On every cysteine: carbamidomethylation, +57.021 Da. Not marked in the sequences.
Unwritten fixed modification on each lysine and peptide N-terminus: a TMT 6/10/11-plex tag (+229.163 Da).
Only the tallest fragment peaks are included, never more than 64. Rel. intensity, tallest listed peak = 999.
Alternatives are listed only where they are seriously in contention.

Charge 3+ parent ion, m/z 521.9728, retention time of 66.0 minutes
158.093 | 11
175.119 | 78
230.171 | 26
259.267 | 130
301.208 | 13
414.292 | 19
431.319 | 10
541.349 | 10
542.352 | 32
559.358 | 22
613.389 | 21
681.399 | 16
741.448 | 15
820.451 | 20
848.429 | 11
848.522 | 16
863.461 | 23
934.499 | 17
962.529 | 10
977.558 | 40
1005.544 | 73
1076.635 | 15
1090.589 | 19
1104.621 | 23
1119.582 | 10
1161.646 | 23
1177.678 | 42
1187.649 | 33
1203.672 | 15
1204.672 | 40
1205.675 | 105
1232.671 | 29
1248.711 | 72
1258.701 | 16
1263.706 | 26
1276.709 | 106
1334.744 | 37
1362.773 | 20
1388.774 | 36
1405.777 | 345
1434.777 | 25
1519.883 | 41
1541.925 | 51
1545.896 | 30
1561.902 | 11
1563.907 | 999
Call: ALQAAGLEVTAIR and a sodium ion in place of a proton (+21.982 Da), position not fixed by the fragments (0.90)
Protein match: Small ribosomal subunit protein uS11 (rpsK, P04969); Location: 101-113
Annotation:
175.119: y1
559.358: y5
1263.706: y12
301.208: b1
414.292: b2
542.352: b3
613.389: b4
741.448: b6
1104.621: b9
1205.675: b10
1276.709: b11
158.093: y1-NH3
541.349: y5-H2O
863.461: y8-NH3
934.499: y9-NH3
1258.701: b11-H2O
1076.635: a9
1177.678: a10
1248.711: a11
1563.907: precursor
230.171: whole tag

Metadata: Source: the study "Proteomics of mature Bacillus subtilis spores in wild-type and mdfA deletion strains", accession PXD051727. Sample source (organism): Bacillus subtilis PY79. Sample details: strain: PY79; material: mature spores; extract: high pH reversed-phase peptide fraction; fraction: 5. Proteins were digested with trypsin. Data were collected on Orbitrap Fusion.